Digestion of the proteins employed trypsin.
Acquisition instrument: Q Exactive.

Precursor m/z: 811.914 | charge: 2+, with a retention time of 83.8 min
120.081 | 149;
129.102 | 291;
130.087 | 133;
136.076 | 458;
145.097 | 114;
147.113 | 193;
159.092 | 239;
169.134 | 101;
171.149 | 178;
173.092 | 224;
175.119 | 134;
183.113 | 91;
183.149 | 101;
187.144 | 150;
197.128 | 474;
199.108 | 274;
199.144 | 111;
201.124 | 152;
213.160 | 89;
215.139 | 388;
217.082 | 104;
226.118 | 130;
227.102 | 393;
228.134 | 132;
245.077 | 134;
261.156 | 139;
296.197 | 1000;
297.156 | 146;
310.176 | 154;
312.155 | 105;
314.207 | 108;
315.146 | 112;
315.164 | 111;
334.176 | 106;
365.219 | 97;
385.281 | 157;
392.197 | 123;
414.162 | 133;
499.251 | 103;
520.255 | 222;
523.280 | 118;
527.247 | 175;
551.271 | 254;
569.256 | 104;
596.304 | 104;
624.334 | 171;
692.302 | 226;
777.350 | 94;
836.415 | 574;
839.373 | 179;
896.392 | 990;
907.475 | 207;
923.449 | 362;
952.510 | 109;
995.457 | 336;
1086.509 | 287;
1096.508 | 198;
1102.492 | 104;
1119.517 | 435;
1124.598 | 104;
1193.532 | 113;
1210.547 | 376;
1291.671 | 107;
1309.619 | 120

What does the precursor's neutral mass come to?
Mass (neutral) 1621.813 Da, computed as (m/z − 1.00728) × 2.

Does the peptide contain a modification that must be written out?
The answer is no.

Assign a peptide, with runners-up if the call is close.
1. LTVVNTVGFGDQMNK: very strong, 99%

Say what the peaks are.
{"296.197": "b3-H2O", "896.392": "y8", "197.128": "b2-H2O", "215.139": "b2", "1210.547": "y11", "995.457": "y9", "129.102": "y1-H2O", "692.302": "y6", "520.255": "y4", "1096.508": "y10", "147.113": "y1", "839.373": "y7", "171.149": "internal VV-CO", "201.124": "internal TV", "187.144": "a2", "120.081": "imm. F", "297.156": "internal VNT-H2O", "261.156": "y2", "130.087": "y1-NH3", "392.197": "y3", "1309.619": "y12", "1193.532": "y11-NH3", "199.144": "internal VV", "315.164": "internal VNT", "314.207": "b3", "183.113": "internal TV-H2O"}

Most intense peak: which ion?
That's b3-H2O at m/z 296.197, in other words the first 3 residues (LTV), charge 1+ after loss of water.

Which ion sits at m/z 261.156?
Identity of m/z 261.156: y2 - the last 2 residues (NK), charge 1+.